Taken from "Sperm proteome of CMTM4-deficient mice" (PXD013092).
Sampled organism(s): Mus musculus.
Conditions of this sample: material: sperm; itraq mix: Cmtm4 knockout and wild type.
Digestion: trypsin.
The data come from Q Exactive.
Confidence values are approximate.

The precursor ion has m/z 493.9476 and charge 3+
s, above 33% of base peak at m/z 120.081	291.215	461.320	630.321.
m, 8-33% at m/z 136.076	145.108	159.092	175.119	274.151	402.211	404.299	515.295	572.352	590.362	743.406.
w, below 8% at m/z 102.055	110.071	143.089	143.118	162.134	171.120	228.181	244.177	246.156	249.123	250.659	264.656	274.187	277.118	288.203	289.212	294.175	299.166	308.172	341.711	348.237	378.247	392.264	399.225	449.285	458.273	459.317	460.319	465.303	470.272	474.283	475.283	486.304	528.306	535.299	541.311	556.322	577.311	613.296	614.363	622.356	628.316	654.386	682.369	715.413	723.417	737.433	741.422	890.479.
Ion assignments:
291.215 y1
404.299 y2
461.320 y3
590.362 y4
737.433 y5
274.151 b1
402.211 b2
515.295 b3
630.321 b4
743.406 b5
890.479 b6
274.187 y1-NH3
572.352 y4-H2O
613.296 b4-NH3
246.156 a1
715.413 a5
249.123 int(FE-CO)
277.118 int(FE)
102.055 E immonium
120.081 F immonium
145.108 tag ion
Potential peptides:
1) [iTRAQ4plex]-EQIDIFEGIK[iTRAQ4plex] 99%
Molecular formula: C62[13C]6H110N14[15N]2O20
Cleavages seen: 9 of 9
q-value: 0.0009
Neutral mass: 1478.821 Da
Order not fixed by the main ion series: none